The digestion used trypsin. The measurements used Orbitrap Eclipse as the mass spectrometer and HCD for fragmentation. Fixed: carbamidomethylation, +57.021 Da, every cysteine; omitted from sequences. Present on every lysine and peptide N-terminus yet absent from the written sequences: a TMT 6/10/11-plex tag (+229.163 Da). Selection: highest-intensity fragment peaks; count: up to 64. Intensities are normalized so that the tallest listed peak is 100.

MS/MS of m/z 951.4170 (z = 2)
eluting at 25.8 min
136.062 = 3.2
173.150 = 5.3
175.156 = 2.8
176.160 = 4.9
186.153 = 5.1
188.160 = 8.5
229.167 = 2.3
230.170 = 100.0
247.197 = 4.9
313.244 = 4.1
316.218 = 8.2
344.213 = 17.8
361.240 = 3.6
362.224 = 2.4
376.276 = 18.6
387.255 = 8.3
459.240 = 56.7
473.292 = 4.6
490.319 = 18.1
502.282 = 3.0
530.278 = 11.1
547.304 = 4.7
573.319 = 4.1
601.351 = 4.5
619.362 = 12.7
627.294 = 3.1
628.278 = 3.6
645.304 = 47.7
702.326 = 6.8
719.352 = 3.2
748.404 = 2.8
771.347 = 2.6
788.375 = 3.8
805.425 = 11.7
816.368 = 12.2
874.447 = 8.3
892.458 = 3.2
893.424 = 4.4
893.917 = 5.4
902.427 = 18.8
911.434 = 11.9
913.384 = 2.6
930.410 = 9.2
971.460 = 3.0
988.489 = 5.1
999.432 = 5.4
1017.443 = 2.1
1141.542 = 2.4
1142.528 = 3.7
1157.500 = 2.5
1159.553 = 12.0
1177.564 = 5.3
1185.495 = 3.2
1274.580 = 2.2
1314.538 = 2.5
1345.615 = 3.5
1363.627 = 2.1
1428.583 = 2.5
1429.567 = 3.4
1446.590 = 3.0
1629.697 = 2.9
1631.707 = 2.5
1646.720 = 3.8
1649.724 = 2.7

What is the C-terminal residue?
That is lysine (K).

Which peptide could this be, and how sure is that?
* NDADGNNS(+79.97)GEENK | very strong

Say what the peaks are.
| m/z | ion |
|---|---|
| 230.17 | tag ion |
| 316.22 | a1 |
| 344.21 | b1 |
| 376.28 | y1 |
| 459.24 | b2 |
| 473.29 | y2-NH3 |
| 490.32 | y2 |
| 502.28 | a3 |
| 530.28 | b3 |
| 601.35 | y3-H2O |
| 619.36 | y3 |
| 627.29 | b4-H2O |
| 628.28 | b4-NH3 |
| 645.30 | b4 |
| 702.33 | b5 |
| 748.40 | y4 |
| 788.38 | a6 |
| 805.43 | y5 |
| 816.37 | b6 |
| 874.45 | y6-H3PO4 |
| 902.43 | precursor-H3PO4 2+ |
| 913.38 | b7-NH3 |
| 930.41 | b7 |
| 988.49 | y7-H3PO4 |
| 999.43 | b8-H3PO4 |
| 1159.55 | y9-H3PO4 |
| 1185.50 | b10-H3PO4 |
| 1274.58 | y10-H3PO4 |
| 1314.54 | b11-H3PO4 |
| 1345.62 | y11-H3PO4 |
| 1428.58 | b12-H3PO4 |

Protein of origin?
histone acetyltransferase (PF3D7_0416400, C0H4A7), residues 477 to 489.